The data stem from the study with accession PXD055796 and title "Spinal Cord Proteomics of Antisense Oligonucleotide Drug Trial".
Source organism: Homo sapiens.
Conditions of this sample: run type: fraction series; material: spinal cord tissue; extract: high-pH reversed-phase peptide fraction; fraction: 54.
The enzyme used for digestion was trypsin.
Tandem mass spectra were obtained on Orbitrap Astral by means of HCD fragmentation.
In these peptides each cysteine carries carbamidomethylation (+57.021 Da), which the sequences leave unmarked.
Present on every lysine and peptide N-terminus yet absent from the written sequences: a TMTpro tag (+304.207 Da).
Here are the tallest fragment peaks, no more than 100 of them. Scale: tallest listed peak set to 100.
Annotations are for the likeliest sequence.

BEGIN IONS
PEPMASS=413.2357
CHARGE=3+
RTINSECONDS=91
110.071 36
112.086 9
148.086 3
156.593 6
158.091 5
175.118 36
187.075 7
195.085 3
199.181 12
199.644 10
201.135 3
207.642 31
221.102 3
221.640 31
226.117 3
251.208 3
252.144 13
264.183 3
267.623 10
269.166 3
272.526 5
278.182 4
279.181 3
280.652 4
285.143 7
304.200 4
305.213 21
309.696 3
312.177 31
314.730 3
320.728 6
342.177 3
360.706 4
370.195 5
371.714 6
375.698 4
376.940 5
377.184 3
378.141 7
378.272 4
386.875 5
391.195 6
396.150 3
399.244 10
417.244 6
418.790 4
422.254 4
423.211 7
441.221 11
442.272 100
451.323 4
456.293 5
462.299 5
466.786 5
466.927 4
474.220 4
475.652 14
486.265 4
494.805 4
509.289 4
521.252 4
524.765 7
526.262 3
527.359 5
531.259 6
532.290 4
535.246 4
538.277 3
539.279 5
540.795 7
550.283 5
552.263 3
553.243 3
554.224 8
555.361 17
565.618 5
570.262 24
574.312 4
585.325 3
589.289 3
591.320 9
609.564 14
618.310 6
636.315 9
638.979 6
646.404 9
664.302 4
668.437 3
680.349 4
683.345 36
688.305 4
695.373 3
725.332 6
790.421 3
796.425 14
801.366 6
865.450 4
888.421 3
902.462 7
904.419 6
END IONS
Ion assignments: [(175.12, "y1"), (312.18, "y2"), (156.59, "y2^2"), (441.22, "y3"), (570.26, "y4"), (683.35, "y5"), (342.18, "y5^2"), (796.43, "y6"), (442.27, "b1"), (221.64, "b1^2"), (555.36, "b2"), (278.18, "b2^2"), (668.44, "b3"), (399.24, "b4^2"), (532.29, "b6^2"), (158.09, "y1-NH3"), (423.21, "y3-H2O"), (553.24, "y4-NH3"), (527.36, "a2"), (378.14, "internal EEH-H2O"), (396.15, "internal EEH"), (110.07, "imm. H"), (112.09, "imm. R-NH3"), (305.21, "whole tag")]
Peptide call: HLIEEHR
Confidence: secure, 98%
PTMs: only the fixed ones; Monoisotopic mass: 1236.6900 Da; Mass error: -3.8 ppm; Matched intensity: 50%; Protein: RNA-binding protein RO60 (RO60, P10155); Precursor neutral mass: 1236.685 Da; Residues the ladder does not order: none